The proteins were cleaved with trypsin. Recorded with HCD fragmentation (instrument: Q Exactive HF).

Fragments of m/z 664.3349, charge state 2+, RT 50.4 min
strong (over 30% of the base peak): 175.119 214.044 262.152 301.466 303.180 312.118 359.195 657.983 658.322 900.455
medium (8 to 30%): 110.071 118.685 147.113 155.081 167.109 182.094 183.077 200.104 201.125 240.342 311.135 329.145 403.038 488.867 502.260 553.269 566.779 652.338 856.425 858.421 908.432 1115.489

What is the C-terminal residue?
Residue: lysine (K).

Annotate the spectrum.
{"y1 +K": 147.113, "y3 +PD": 359.195, "y5 +GH": 553.269, "y6 +V": 652.338, "y8 +TF": 900.455, "b2 +QA": 200.104, "b3 +E": 329.145, "b2-H2O": 182.094, "b2-NH3": 183.077, "b3-H2O": 311.135, "b3-NH3": 312.118, "b6-H2O": 658.322, "imm. H": 110.071}

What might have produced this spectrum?
QAEVTFVGHPDK - 0.99